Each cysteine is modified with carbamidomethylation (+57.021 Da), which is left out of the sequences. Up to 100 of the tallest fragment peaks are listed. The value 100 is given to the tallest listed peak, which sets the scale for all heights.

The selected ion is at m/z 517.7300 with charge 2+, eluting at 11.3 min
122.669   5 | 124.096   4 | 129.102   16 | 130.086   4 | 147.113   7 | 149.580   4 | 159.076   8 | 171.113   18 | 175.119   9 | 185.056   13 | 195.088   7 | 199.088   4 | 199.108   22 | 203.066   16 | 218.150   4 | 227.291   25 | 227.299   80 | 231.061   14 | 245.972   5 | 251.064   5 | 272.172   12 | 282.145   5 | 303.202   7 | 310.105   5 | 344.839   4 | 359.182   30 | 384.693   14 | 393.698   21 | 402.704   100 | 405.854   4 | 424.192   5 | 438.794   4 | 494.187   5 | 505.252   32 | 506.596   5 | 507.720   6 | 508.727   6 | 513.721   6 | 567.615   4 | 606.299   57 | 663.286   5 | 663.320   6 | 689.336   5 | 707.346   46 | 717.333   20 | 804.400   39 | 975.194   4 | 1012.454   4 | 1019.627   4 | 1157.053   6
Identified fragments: 175.119: y1 +R | 505.252: y4 +GAW[Oxidation] | 606.299: y5 +T | 707.346: y6 +T | 804.400: y7 +P | 402.704: y7(2+) | 231.061: b2 +DD | 359.182: y2-18 | 689.336: y6-18 | 393.698: y7-18(2+) | 310.105: b3-18 | 203.066: a2 | 508.727: precursor-18(2+) | 159.076: int TG | 171.113: int PT-28 | 199.108: int PT
Call: DDPTTGAW[Oxidation]R - medium

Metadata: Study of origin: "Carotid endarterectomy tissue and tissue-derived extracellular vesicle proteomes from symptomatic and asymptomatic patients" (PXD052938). The sample was obtained from Homo sapiens. Enzymatic digestion was performed using trypsin. Mass spectrometer: Orbitrap Exploris 480. Fragmentation method: HCD.